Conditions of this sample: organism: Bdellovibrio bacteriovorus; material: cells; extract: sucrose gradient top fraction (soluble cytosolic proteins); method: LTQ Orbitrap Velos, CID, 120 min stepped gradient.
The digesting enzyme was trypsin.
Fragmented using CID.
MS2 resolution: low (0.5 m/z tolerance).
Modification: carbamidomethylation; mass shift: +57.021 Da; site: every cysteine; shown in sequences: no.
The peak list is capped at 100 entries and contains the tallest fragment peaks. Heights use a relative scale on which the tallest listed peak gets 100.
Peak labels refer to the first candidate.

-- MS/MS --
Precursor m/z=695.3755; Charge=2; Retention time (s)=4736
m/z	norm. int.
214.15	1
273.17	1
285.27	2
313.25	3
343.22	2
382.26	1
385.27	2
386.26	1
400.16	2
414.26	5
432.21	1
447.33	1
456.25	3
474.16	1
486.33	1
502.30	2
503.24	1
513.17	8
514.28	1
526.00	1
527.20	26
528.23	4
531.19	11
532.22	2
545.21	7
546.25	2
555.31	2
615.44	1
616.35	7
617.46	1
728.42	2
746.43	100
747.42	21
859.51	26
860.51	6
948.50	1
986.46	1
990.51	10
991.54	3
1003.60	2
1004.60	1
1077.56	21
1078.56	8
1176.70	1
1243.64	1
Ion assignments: 285.27 [a4]; 313.25 [b4]; 513.17 [b6-H2O]; 514.28 [b6-H2O+i]; 531.19 [b6]; 532.22 [b6+i]; 616.35 [a7]; 746.43 [y8]; 747.42 [y8+i]; 859.51 [y9]; 860.51 [y9+i]; 990.51 [y10]; 991.54 [y10+i]; 1077.56 [y11]; 1078.56 [y11+i]; 1243.64 [b14]
Proposed peptide: AAAVSMIPTTTGAAK
Posterior probability: 99%
Could also be: none close
Precursor error: +2.2 ppm
Bonds covered: 5 of 14
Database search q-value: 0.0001
Neutral mass: 1388.736 Da
Order taken from the database: A1-V4, P8-A14